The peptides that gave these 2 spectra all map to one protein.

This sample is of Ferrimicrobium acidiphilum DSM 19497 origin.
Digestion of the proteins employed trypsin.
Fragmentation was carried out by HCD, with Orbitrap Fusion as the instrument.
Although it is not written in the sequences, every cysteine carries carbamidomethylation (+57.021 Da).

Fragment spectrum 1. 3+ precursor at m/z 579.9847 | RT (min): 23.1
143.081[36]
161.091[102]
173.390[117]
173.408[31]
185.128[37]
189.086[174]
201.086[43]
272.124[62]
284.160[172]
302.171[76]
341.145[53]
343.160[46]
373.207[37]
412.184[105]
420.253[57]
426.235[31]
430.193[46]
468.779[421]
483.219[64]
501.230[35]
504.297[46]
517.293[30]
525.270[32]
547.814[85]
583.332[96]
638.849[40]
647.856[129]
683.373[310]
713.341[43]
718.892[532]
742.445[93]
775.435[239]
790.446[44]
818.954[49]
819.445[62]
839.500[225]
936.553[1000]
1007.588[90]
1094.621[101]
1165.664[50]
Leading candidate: TSIAAEASAPPPEKVAAK, secure, 99%
Peaks accounted for: 143.081 -> internal-AA, 161.091 -> a2, 185.128 -> internal-IA, 189.086 -> b2, 201.086 -> internal-AE, 272.124 -> internal-AAE, 284.160 -> b3-H2O, 302.171 -> b3, 343.160 -> internal-AAEA, 373.207 -> b4, 420.253 -> y8^2, 426.235 -> b5-H2O, 468.779 -> y9^2, 504.297 -> y10^2, 517.293 -> y16^3, 547.814 -> y11^2, 583.332 -> y12^2, 638.849 -> y13-H2O^2, 647.856 -> y13^2, 683.373 -> y14^2, 713.341 -> b8-H2O, 718.892 -> y15^2, 742.445 -> y7, 775.435 -> y16^2, 818.954 -> y17^2, 839.500 -> y8, 936.553 -> y9, 1007.588 -> y10, 1094.621 -> y11, 1165.664 -> y12

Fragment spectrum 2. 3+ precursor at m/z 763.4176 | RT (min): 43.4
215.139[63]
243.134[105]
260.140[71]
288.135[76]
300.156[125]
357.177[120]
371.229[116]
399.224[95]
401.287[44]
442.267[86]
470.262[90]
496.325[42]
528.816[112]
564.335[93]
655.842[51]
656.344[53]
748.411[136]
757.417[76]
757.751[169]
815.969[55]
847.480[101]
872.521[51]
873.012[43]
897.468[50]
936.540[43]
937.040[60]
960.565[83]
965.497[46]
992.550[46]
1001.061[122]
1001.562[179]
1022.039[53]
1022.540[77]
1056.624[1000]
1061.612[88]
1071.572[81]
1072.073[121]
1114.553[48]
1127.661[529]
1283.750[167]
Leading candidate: TWEQLKQEALTLVHDHLVK, secure, 99%
Peaks accounted for: 260.140 -> a2, 288.135 -> b2, 496.325 -> y4, 655.842 -> b11-H2O^2, 656.344 -> b11-H2O^2 13C, 748.411 -> y6, 757.417 -> p-H2O^3, 757.751 -> p-NH3^3, 815.969 -> y14^2, 847.480 -> y7, 936.540 -> y16^2, 937.040 -> y16^2 13C, 960.565 -> y8, 965.497 -> b16^2, 992.550 -> y17-NH3^2, 1001.061 -> y17^2, 1001.562 -> y17^2 13C, 1022.039 -> b17^2, 1022.540 -> b17^2 13C, 1061.612 -> y9, 1071.572 -> b18^2, 1072.073 -> b18^2 13C, 1114.553 -> b9

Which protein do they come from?
Putative ABC transporter-binding protein (FEAC_27220, A0A0D8FQH5).

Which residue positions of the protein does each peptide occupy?
TWEQLKQEALTLVHDHLVK (185-203), TSIAAEASAPPPEKVAAK (375-392).

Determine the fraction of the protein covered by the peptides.
Coverage: 37 of 445 residues, 8%.